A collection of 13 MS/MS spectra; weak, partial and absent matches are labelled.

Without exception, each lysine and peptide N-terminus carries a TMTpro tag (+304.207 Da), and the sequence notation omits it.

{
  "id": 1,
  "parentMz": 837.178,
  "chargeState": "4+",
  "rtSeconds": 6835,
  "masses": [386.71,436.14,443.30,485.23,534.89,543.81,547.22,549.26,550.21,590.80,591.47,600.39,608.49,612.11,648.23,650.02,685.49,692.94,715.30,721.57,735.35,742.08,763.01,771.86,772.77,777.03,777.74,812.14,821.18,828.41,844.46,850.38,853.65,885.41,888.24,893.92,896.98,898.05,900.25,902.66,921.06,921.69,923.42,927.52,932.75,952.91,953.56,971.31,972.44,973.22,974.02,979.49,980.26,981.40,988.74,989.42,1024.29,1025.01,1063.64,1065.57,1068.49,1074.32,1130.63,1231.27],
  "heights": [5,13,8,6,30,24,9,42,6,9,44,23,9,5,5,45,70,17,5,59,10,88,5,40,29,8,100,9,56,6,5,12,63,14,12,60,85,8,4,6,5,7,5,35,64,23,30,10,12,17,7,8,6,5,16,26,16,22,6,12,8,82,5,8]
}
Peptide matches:
- ELPAGINSIVAIASYTGYNQEDSVIM(ox)NR (confidence 0.99)
Intensity explained: 48%; Protein: DNA-directed RNA polymerase II subunit RPB2 (Polr2b, Q8CFI7); Measured neutral mass: 3344.683 Da
Fragment ions:
436.14 → y3
547.22 → b2
549.26 → y4
550.21 → y4 M+1
600.39 → b9 2+
648.23 → y5
692.94 → y11 2+
715.30 → b4
721.57 → y12 2+
735.35 → y6
771.86 → y13 2+
812.14 → b14-H2O 2+
821.18 → b14 2+
844.46 → y14-H2O 2+
850.38 → y7
853.65 → y14 2+
885.41 → b6
896.98 → y15 2+
902.66 → b15 2+
923.42 → y16-H2O 2+
932.75 → y16 2+
952.91 → b16 2+
979.49 → y8
989.42 → y17 2+
1024.29 → y18 2+
1074.32 → y19 2+
1130.63 → y20 2+
1231.27 → y22 2+

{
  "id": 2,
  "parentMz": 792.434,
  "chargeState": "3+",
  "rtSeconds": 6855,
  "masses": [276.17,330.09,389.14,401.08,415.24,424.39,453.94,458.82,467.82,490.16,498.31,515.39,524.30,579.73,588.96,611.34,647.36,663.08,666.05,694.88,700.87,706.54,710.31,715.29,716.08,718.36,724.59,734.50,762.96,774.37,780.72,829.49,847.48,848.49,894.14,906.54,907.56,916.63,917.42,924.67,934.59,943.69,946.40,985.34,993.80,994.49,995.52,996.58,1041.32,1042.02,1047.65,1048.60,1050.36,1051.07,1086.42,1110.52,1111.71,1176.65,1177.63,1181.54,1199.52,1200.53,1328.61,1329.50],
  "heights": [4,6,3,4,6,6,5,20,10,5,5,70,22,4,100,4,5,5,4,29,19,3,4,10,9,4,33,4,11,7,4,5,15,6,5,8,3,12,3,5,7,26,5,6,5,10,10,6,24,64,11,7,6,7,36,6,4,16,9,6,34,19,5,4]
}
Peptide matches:
- QITSISIEPGVEVEVTIADA (confidence 0.99)
Intensity explained: 55%; Protein: Small ribosomal subunit protein uS10 (Rps20, P60867); Measured neutral mass: 2374.280 Da
Fragment ions:
276.17 → y3
389.14 → y4
467.82 → b6 2+
490.16 → y5
524.30 → b7 2+
588.96 → b8 2+
647.36 → b3
666.05 → b10 2+
715.29 → b11 2+
718.36 → y7
734.50 → b4
847.48 → b5
848.49 → b5 M+1
894.14 → b14 2+
943.69 → b15 2+
946.40 → y9
994.49 → b16 2+
1042.02 → b17-H2O 2+
1047.65 → b7
1048.60 → b7 M+1
1086.42 → b18 2+
1176.65 → b8
1177.63 → b8 M+1
1181.54 → y12-H2O
1199.52 → y12
1200.53 → y12 M+1
1328.61 → y13
1329.50 → y13 M+1

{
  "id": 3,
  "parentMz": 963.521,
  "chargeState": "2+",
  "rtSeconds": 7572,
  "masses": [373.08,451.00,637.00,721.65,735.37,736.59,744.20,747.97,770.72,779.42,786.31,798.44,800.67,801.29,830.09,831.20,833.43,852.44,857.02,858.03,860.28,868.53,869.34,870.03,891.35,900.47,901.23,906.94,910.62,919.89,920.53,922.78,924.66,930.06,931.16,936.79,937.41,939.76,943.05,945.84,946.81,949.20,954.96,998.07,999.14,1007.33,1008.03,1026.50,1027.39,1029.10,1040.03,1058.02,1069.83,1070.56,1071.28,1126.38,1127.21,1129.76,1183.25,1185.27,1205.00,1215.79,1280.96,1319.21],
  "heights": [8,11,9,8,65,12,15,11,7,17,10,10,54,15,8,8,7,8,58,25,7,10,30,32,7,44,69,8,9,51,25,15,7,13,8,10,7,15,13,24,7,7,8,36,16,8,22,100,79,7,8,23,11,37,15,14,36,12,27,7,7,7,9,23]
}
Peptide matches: unidentified
Measured neutral mass: 1925.027 Da

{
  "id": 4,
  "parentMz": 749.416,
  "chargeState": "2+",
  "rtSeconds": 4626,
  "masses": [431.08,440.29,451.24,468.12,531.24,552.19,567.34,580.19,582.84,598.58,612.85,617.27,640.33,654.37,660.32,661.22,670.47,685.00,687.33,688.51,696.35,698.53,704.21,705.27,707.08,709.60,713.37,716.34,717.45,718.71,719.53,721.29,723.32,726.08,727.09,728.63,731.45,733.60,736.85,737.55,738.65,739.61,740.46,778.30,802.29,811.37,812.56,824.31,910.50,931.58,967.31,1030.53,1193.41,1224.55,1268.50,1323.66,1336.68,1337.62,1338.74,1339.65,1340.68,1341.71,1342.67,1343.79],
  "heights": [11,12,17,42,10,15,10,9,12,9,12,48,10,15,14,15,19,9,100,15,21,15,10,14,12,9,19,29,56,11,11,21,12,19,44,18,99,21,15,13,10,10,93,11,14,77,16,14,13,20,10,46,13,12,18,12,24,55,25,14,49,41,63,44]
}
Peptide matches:
- YVEDVTNVVR (confidence 0.90)
Intensity explained: 32%; Protein: DNA (cytosine-5)-methyltransferase 3-like (Dnmt3l, Q9CWR8); Measured neutral mass: 1496.817 Da
Fragment ions:
440.29 → a1
468.12 → b1
567.34 → b2
687.33 → y6
688.51 → y6 M+1
696.35 → b3
740.46 → prec-H2O 2+
802.29 → y7
811.37 → b4
812.56 → b4 M+1
910.50 → b5
931.58 → y8
1030.53 → y9
1224.55 → b8
1323.66 → b9

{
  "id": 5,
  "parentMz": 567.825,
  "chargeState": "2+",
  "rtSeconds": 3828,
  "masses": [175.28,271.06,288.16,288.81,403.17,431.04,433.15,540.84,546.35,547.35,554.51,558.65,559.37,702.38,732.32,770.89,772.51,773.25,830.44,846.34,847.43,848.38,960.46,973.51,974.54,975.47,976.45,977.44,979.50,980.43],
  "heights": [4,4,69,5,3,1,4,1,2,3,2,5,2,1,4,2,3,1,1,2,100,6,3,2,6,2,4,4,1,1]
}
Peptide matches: unknown
Measured neutral mass: 1133.635 Da

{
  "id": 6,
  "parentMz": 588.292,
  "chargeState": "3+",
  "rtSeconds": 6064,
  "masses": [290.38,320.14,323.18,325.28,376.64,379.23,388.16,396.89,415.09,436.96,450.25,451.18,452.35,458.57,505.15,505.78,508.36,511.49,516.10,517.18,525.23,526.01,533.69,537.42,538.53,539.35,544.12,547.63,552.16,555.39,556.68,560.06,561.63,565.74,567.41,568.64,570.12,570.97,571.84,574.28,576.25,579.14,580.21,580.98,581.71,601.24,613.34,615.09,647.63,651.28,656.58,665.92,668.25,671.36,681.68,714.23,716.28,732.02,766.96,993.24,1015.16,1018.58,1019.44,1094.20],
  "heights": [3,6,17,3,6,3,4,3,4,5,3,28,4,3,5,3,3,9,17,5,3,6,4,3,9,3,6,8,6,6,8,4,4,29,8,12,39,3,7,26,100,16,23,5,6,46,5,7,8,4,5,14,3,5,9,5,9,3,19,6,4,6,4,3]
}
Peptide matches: no peptide assigned
Measured neutral mass: 1761.854 Da

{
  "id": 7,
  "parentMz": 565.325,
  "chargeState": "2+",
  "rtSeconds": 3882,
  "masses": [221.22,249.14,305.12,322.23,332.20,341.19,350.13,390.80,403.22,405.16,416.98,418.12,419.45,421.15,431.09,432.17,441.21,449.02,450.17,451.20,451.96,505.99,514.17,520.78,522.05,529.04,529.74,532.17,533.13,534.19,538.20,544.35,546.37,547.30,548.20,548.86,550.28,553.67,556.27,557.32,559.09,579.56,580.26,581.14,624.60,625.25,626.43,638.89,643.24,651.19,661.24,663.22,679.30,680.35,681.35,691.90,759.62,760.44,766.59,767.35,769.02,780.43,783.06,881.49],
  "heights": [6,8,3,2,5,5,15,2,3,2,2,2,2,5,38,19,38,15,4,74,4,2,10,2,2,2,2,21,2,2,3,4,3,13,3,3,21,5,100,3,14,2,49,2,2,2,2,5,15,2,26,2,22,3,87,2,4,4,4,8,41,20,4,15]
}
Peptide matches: no peptide assigned
Measured neutral mass: 1128.635 Da

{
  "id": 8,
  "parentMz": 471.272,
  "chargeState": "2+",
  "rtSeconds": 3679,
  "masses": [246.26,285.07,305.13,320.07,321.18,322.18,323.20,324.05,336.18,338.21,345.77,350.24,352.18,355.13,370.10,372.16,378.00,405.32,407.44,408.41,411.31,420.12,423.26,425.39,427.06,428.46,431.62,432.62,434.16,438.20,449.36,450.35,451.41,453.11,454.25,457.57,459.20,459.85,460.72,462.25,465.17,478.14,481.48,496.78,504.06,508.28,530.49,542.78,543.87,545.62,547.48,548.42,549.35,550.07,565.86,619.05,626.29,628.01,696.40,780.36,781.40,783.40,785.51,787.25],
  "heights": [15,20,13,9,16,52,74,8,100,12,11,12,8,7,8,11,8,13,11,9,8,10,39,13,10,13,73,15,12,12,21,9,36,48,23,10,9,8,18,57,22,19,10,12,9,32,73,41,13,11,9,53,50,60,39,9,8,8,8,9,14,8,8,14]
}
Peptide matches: none found
Measured neutral mass: 940.529 Da

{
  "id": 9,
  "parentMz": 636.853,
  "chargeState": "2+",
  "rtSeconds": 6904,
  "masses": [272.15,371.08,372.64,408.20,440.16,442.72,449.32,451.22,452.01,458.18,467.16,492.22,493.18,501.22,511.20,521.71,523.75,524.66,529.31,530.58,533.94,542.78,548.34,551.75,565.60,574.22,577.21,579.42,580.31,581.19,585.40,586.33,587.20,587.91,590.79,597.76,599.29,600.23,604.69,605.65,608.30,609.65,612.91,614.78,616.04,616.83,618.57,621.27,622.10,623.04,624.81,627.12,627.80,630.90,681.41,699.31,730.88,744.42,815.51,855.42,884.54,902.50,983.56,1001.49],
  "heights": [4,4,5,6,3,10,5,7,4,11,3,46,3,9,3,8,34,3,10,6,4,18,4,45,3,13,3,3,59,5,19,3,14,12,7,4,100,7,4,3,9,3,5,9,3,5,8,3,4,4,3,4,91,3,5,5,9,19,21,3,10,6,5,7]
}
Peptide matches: unidentified
Measured neutral mass: 1271.691 Da

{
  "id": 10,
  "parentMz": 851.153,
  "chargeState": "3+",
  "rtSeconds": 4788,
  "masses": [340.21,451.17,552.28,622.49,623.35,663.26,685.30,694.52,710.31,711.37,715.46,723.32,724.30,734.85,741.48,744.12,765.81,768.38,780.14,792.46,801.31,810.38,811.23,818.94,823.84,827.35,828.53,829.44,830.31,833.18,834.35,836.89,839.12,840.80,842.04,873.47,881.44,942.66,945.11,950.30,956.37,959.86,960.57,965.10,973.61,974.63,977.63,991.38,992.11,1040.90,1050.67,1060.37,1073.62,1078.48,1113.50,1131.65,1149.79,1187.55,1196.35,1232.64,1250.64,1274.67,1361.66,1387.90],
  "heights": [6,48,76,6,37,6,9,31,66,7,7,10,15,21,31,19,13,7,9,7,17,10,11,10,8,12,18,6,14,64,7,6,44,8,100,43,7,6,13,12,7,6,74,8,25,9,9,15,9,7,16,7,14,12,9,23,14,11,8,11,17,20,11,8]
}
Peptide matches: unidentified
Measured neutral mass: 2550.437 Da

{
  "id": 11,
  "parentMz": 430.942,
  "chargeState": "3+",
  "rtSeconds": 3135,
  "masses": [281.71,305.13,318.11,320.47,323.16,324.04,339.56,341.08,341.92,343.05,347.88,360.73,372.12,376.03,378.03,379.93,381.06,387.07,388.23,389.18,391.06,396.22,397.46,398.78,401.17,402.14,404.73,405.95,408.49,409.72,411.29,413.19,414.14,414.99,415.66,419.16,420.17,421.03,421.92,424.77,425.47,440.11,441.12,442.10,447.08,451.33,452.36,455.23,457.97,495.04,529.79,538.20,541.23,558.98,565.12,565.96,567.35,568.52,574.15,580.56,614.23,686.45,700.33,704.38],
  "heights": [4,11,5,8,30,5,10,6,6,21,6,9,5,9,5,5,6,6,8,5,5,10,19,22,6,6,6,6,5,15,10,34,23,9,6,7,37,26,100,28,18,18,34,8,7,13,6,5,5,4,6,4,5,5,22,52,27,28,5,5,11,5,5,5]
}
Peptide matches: no reliable match
Measured neutral mass: 1289.804 Da

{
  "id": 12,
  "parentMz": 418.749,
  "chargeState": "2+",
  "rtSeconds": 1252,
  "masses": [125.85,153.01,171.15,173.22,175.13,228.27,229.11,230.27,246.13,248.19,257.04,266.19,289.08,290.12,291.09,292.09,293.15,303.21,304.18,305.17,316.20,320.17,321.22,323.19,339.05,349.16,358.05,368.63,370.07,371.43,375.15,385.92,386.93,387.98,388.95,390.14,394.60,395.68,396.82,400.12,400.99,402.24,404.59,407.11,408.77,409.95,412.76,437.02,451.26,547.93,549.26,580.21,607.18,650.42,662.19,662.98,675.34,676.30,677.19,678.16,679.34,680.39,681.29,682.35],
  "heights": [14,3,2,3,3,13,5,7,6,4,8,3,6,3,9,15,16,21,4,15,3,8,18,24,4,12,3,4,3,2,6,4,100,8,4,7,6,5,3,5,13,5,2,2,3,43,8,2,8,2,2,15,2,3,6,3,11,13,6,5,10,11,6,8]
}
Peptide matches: unknown
Measured neutral mass: 835.483 Da

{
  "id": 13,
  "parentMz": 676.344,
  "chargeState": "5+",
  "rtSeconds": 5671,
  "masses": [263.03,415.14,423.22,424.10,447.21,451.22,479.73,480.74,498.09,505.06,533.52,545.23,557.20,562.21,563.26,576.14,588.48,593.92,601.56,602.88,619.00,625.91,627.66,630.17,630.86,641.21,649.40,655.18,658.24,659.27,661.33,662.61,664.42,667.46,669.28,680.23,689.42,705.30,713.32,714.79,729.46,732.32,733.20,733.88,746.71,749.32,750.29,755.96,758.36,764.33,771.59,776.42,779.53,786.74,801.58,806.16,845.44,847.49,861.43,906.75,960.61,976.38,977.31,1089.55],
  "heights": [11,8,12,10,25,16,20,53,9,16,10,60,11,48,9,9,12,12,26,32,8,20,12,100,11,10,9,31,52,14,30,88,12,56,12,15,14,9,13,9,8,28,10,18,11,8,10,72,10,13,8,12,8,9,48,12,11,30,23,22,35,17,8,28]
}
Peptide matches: no confident match
Measured neutral mass: 3376.684 Da

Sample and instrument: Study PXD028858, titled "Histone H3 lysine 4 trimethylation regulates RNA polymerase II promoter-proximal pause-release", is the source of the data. The sample analysed here came from Mus musculus. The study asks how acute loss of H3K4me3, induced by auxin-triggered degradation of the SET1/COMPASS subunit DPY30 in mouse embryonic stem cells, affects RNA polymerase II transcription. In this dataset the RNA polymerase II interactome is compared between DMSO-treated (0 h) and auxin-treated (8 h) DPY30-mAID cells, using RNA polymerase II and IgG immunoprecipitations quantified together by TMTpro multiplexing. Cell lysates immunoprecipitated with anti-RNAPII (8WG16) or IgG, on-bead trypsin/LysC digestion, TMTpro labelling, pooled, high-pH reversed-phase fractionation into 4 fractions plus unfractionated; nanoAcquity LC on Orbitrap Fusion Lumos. Experimental condition: strain: E14 embryonic stem cells, DPY30-mAID; material: cells; extract: immunoprecipitate; mixed conditions: vehicle (DMSO) 0 h and auxin 8 h; anti-RNA polymerase II and IgG control pull-downs. Proteins were proteolysed with trypsin. Instrument: Orbitrap Fusion Lumos (fragmentation by CID). MS2 resolution: low (0.5 m/z tolerance).